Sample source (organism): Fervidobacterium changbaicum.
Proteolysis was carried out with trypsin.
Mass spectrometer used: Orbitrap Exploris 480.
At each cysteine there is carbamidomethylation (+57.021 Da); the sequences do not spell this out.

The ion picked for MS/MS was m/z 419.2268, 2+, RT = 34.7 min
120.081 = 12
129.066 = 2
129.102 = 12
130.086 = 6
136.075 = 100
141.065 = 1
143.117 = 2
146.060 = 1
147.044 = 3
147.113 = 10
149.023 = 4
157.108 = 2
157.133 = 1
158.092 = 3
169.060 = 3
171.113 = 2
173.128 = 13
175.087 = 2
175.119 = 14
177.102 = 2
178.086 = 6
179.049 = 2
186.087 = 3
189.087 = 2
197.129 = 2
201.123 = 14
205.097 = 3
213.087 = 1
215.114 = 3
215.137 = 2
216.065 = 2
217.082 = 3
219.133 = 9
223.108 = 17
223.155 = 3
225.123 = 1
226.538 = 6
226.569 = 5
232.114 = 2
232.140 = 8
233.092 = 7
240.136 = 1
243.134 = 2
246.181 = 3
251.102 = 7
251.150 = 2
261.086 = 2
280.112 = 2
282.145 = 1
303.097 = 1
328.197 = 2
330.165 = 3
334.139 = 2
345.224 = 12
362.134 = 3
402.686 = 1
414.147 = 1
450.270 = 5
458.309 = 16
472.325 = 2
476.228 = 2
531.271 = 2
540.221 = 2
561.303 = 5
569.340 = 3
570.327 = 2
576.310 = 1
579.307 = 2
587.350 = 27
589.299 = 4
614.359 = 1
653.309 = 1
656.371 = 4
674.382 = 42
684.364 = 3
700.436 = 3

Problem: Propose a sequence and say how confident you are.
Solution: {"YSELIGR": 0.99}

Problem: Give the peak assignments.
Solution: 136.08 imm Y, 143.12 IG-CO internal, 157.11 y1-H2O, 158.09 y1-NH3, 171.11 IG internal, 175.12 y1, 189.09 SE-CO internal, 215.11 y2-NH3, 215.14 EL-CO internal, 217.08 SE internal, 223.11 a2, 225.12 EL-H2O internal, 232.14 y2, 233.09 b2-H2O, 243.13 EL internal, 251.10 b2, 328.20 y3-NH3, 330.17 SEL internal, 345.22 y3, 362.13 b3-H2O, 458.31 y4, 569.34 y5-H2O, 570.33 y5-NH3, 587.35 y5, 656.37 y6-H2O, 674.38 y6

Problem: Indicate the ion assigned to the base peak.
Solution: At m/z 136.075: imm Y, corresponding to the immonium ion of tyrosine.

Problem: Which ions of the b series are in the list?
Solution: b2.

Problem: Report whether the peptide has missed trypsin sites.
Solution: It has none.

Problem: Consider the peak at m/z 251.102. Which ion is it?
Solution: The ion at m/z 251.102 is b2, corresponding to the first 2 residues (YS), charge 1+.